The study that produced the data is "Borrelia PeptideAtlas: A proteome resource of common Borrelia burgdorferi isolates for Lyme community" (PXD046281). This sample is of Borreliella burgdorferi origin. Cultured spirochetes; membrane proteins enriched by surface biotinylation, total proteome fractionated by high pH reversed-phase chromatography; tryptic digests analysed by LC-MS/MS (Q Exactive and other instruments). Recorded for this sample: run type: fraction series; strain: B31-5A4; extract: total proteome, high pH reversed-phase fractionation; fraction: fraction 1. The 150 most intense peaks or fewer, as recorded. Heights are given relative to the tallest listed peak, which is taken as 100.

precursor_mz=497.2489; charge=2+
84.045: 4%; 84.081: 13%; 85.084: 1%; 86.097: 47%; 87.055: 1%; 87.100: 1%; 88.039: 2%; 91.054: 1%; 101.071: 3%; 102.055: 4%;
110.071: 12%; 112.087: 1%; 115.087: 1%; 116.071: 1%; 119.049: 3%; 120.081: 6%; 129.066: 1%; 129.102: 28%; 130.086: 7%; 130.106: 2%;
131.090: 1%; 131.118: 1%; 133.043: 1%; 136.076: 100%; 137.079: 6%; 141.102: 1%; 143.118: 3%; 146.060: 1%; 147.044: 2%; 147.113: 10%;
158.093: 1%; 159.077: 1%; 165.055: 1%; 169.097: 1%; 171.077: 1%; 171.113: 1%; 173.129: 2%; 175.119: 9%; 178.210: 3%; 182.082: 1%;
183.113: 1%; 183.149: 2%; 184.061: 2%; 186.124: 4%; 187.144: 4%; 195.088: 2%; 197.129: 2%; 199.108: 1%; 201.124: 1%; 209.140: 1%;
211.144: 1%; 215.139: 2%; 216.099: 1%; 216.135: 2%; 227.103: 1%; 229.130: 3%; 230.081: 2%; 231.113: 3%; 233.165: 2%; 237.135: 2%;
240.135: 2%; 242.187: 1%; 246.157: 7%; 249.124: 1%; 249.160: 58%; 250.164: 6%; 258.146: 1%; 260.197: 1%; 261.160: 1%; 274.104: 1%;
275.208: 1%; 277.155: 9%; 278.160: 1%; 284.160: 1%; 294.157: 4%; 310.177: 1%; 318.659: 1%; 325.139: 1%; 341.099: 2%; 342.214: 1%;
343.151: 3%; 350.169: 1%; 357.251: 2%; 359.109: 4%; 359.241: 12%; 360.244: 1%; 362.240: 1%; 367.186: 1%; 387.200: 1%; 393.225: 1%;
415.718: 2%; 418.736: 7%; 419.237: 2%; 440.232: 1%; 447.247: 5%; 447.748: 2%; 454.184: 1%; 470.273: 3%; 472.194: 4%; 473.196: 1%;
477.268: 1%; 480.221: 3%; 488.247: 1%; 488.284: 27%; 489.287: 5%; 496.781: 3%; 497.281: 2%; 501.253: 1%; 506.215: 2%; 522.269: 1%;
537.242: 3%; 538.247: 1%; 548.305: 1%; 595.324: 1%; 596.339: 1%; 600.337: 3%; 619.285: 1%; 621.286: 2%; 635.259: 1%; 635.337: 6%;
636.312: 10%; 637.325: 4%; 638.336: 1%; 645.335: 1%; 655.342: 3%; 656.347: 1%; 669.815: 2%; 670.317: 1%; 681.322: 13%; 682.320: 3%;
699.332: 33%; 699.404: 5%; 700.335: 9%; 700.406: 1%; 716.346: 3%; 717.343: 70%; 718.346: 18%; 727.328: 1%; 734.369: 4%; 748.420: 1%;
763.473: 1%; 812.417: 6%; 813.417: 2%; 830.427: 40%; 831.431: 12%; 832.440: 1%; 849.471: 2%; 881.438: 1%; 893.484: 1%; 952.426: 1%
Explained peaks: -
Interpretation: unassigned